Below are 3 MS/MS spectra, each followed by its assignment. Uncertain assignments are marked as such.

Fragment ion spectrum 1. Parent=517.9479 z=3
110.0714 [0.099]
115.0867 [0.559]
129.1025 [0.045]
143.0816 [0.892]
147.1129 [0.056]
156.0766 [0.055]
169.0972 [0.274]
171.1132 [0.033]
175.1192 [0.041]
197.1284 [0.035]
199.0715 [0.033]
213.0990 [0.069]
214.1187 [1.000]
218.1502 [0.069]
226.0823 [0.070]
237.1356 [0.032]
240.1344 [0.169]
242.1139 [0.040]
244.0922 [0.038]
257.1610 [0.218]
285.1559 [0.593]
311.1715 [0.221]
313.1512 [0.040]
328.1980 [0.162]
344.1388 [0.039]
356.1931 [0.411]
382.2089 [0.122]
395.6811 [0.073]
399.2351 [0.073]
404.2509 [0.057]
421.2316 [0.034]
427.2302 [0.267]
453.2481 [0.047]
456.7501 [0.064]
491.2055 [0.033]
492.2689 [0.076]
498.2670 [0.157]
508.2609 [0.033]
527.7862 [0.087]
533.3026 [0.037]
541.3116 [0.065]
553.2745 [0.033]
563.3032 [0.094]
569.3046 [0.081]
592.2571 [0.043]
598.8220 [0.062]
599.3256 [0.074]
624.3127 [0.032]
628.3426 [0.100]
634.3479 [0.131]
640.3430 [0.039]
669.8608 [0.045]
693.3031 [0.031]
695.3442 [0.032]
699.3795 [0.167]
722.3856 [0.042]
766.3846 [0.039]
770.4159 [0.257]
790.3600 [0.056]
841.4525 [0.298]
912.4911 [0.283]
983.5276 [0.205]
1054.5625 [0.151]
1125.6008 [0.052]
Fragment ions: none made
Interpretation: no confident match

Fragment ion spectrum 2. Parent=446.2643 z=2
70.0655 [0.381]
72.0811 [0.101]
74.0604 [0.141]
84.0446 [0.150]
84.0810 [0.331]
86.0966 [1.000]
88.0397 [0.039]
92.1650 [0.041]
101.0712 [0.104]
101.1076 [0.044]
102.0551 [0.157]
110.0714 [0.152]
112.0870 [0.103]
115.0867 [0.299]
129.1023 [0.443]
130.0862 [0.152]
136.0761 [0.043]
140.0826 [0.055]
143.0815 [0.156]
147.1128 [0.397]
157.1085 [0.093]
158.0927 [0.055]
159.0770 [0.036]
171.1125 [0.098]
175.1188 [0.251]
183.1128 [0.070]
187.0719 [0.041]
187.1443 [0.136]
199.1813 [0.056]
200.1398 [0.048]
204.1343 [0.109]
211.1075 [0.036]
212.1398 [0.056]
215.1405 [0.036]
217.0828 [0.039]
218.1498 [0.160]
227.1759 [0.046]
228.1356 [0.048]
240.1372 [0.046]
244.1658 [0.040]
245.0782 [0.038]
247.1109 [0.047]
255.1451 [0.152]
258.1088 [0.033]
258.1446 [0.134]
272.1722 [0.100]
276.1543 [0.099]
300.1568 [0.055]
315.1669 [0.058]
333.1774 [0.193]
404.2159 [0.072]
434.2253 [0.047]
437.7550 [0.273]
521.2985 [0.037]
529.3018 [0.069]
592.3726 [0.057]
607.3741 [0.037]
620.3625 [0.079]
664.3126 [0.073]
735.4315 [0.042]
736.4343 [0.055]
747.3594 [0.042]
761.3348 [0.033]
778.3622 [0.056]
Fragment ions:
* 175.1188 = y1
* 272.1722 = y2
* 735.4315 = y6
* 521.2985 = b4
* 620.3625 = b5
* 157.1085 = y1-H2O
* 158.0927 = y1-NH3
* 255.1451 = y2-NH3
* 592.3726 = a5
* 437.7550 = precursor-NH3^2
* 70.0655 = P immonium
* 72.0811 = V immonium
* 84.0446 = Q-NH3 immonium
* 101.0712 = Q immonium
* 110.0714 = H immonium
* 112.0870 = R-NH3 immonium
Interpretation: RVQHVPR (0.50); or RQVHVPR (0.10)
Another sequence also explains some of the peaks.

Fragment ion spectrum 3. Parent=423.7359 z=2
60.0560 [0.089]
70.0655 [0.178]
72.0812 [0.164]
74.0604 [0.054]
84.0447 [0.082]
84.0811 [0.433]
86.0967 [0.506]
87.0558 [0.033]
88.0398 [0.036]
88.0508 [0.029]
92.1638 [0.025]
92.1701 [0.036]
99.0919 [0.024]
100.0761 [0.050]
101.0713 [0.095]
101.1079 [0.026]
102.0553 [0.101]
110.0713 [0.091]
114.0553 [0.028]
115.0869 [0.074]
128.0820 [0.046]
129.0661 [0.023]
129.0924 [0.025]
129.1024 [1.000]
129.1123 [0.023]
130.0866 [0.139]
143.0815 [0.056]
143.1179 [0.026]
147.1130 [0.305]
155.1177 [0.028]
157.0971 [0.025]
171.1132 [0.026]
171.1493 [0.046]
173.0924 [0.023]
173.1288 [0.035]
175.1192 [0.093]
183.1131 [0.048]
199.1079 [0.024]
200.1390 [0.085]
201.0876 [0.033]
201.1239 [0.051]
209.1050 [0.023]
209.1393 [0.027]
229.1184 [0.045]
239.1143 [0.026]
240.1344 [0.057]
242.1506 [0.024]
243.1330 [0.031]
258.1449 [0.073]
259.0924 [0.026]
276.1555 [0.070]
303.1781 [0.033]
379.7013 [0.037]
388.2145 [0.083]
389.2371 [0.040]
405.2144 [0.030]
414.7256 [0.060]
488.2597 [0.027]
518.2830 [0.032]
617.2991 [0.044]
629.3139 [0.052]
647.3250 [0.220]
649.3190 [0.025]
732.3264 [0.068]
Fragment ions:
* 147.1130 = y1
* 276.1555 = y2
* 389.2371 = y3
* 518.2830 = y4
* 647.3250 = y5
* 388.2145 = y6^2
* 200.1390 = b2
* 129.1024 = y1-H2O
* 130.0866 = y1-NH3
* 258.1449 = y2-H2O
* 629.3139 = y5-H2O
* 379.7013 = y6-NH3^2
* 183.1131 = b2-NH3
* 414.7256 = precursor-H2O^2
* 84.0447 = E-H2O immonium
* 84.0811 = K-NH3 immonium
* 86.0967 = L/I immonium
* 101.1079 = K immonium
* 102.0553 = E immonium
Interpretation: AKEELEK (0.90)
Mods: none
Calculated mass: 845.4494 Da
Error: +9.2 ppm
Bond coverage: 6 of 6

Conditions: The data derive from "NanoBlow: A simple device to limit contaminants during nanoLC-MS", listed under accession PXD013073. Material from Mus musculus was analysed. Whole mouse brain lysed in SDC, reduced/alkylated, trypsin digested, HLB-SPE cleanup; Easy-nLC 1000 with 7 cm C18-AQ column, 12 or 120 min gradients, Q Exactive positive mode, top-15 DDA HCD. Peptides were generated by digestion with trypsin. The instrument in this experiment was Q Exactive; ions were fragmented by HCD.